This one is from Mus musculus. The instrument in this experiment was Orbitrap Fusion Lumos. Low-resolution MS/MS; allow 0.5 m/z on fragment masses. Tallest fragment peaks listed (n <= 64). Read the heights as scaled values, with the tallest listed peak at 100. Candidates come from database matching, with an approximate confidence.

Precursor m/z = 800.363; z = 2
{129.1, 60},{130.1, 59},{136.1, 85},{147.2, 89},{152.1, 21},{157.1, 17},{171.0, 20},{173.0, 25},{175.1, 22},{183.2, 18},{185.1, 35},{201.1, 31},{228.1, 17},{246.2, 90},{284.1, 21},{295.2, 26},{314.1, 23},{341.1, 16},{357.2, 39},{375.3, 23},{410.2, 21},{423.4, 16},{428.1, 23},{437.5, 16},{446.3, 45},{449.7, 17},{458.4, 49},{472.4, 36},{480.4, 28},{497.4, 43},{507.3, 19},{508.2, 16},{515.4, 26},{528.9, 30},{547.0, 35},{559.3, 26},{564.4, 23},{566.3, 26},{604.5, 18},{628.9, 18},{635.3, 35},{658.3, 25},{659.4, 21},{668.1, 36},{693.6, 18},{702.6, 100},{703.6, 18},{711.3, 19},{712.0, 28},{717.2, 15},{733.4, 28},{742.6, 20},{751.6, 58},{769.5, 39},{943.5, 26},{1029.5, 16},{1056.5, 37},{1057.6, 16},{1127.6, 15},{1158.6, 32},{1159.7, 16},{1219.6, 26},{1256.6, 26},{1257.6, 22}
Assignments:
147.2  y1
246.2  y2
375.3  y3
446.3  y4
559.3  y5
769.5  y7
547.0  y9++
129.1  y1-H2O
228.1  y2-H2O
295.2  b3-H3PO4
410.2  b4-H3PO4
566.3  b5-H3PO4
733.4  b6-H3PO4
943.5  b8-H3PO4
472.4  b8-H3PO4++
1056.5  b9-H3PO4
528.9  b9-H3PO4++
1127.6  b10-H3PO4
564.4  b10-H3PO4++
1256.6  b11-H3PO4
628.9  b11-H3PO4++
604.5  y10++ or b10-H2O++
668.1  y12-H3PO4++ or y11++
751.6  precursor-H3PO4++
1057.6  b9-H3PO4 M+1
1257.6  b11-H3PO4 M+1
Best hit: S[Phospho]PQDRS[Phospho]PILAEVK
Posterior probability: 99%
Lower-ranked matches: none
Formula: C62H108N18O27P2
Calculated monoisotopic mass: 1598.7107 Da
Backbone bonds with an ion: 7 of 12
Protein: Voltage-gated delayed rectifier potassium channel KCNH1 (Kcnh1, Q60603)
Location: 899-911
Measured neutral mass: 1598.711 Da
Residues whose order the peaks leave open: S1-D4, R5-S6, P7-I8